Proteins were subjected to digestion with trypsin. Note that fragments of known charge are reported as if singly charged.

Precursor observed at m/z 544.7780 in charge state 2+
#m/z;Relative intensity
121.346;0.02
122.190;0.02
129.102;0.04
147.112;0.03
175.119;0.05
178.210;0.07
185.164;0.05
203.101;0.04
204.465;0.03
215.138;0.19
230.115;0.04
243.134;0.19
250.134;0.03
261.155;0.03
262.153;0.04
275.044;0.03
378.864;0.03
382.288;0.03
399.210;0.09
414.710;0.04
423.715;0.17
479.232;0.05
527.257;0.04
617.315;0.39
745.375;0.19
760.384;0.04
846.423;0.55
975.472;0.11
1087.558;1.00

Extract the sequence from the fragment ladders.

The precursor is at m/z 544.7780, its charge is 2+, and its neutral mass is 1087.541 Da.

From the C-terminus, the y series, with water plus one proton (19.018) as its origin:
y1 175.119: +156.101 = R
y2 262.153: +87.034 = S
y3 399.210: +137.057 = H
y5 617.315: +218.105 = tentatively A + F, order unknown
y6 745.375: +128.060 = Q
y7 846.423: +101.048 = T
y8 975.472: +129.049 = E
From the final y ion to the full peptide (MH+): 113.08 = L/I

From these steps alone: LETQ[218.105 Da]HSR. Leu and Ile weigh the same, so both are written L.

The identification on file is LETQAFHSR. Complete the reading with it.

AF accounts for the 218.105 gap (calc. 218.106).
The whole peptide comes to 1087.541 Da, against 1087.541 measured.

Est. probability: 99%
Matched peaks: 175.119: y1, 215.138: a2, 230.115: int. TQ, 243.134: b2, 262.153: y2, 399.210: y3, 414.710: y7-H2O++, 423.715: y7++, 479.232: y8-H2O++, 617.315: y5, 745.375: y6, 846.423: y7, 975.472: y8